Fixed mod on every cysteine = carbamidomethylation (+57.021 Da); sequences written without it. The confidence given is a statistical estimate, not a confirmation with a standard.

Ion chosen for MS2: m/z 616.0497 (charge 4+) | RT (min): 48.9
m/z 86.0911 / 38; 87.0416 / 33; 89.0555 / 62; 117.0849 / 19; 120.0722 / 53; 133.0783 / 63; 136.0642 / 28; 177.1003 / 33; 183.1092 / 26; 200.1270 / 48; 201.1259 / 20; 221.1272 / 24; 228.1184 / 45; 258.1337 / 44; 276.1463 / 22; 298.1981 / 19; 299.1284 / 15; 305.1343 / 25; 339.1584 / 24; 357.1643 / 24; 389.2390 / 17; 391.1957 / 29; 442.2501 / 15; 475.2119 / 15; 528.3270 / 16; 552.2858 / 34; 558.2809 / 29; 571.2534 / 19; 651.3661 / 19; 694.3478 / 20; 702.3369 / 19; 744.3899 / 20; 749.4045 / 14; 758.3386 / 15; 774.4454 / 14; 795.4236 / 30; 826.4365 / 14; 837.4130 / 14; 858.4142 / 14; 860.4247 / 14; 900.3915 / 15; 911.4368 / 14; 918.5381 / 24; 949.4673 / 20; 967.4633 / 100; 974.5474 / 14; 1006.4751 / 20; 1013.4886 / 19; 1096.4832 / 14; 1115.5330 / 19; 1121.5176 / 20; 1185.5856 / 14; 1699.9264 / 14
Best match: NLYLAAETEALSAFGDGSVYLEK [90%]
Mods: none
Elemental formula: C111H169N25O38
Theoretical neutral mass: 2460.2060 Da
Precursor mass error: -14.7 ppm
Share of listed intensity explained: 17%
Cleavages seen: 6 of 22
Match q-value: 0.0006
Residues whose order the peaks leave open: N1-Y3, L4-S12, A13-F14, G15-D16, G17-S18, V19-Y20, L21-K23
Peak assignments:
389.24,y3
391.20,b3
651.37,y5
795.42,y7
949.47,y9-H2O
967.46,y9
1185.59,y11

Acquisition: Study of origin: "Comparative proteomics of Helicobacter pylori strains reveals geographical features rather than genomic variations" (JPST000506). Sample conditions: organism: Helicobacter pylori. The digestion used trypsin.